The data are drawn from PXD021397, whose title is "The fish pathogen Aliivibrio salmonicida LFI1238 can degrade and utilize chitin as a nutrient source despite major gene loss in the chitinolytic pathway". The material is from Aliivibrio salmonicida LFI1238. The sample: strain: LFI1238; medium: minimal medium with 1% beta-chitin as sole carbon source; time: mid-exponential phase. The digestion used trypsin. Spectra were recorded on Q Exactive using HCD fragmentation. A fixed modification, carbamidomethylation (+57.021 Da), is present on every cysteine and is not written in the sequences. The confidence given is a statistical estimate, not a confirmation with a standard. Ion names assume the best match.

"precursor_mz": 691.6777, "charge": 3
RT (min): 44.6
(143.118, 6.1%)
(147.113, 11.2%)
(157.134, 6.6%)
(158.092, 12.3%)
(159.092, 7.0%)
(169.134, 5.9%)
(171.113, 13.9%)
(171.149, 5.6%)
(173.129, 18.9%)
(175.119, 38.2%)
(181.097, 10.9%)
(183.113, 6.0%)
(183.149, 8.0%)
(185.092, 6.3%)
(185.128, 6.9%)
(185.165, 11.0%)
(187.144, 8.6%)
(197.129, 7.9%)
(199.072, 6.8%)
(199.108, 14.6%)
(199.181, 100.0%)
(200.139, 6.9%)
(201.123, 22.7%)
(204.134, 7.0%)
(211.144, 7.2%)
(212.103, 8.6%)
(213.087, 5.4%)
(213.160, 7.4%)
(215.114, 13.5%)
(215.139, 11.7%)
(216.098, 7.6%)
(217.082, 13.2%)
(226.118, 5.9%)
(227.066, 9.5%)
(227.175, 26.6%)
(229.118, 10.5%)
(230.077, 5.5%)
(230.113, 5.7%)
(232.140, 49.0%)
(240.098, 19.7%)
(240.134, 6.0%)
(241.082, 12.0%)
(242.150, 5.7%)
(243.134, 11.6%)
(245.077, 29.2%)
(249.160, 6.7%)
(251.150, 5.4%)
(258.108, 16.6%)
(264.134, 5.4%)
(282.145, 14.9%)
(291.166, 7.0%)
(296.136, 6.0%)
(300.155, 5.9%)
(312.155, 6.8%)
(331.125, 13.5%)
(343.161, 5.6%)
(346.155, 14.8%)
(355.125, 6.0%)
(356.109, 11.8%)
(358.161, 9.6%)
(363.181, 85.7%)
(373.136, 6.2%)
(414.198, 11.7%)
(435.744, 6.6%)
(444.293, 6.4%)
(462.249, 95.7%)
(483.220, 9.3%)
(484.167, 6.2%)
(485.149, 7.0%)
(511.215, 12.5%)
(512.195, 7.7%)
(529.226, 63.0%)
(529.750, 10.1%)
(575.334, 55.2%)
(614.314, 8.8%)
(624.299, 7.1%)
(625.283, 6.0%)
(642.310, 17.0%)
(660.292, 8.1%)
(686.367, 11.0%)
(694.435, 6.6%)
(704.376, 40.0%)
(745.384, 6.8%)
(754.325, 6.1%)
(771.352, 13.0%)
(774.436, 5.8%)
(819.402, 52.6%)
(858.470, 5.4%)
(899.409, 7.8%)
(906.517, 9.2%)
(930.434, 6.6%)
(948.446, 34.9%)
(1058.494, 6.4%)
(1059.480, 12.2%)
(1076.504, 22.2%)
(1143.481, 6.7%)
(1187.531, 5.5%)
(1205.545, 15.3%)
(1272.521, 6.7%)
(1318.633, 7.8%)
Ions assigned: 158.092: y1-NH3; 171.113: int(PT-CO); 175.119: y1; 181.097: int(PT-H2O); 183.149: int(IP-CO); 185.165: int(LV-CO); 199.108: int(PT); 199.181: a2; 201.123: int(DL-CO); 211.144: int(IP); 213.160: int(LV); 215.114: y2-NH3; 215.139: int(LE-CO); 216.098: int(TN); 217.082: int(ED-CO); 227.066: int(ED-H2O); 227.175: b2; 229.118: int(DL); 230.077: int(ND); 230.113: int(EQ-CO); 232.140: y2; 240.098: int(EQ-H2O); 243.134: int(LE); 245.077: int(ED); 258.108: int(EQ); 282.145: int(PTT-H2O); 300.155: int(PTT); 331.125: int(TND); 343.161: int(NDL); 346.155: y3-NH3; 355.125: int(QED-H2O); 358.161: int(DLE); 363.181: y3; 373.136: int(QED); 414.198: int(PTTN); 462.249: y4; 529.226: int(PTTND); 529.750: y9-H2O 2+; 575.334: y5; 642.310: int(PTTNDL); 686.367: y6-H2O; 704.376: y6; 819.402: y7; 930.434: y8-H2O; 948.446: y8; 1058.494: y9-H2O; 1059.480: y9-NH3; 1076.504: y9; 1187.531: y10-H2O; 1205.545: y10; 1318.633: y11
Matches:
1. LIPTTNDLEQEDELVMGR (almost certain)
Chemical formula: C87H145N23O33S
Error: +0.8 ppm
Share of listed intensity explained: 75%
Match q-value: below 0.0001
Measured neutral mass: 2072.011 Da
Order taken from the database: P3-D7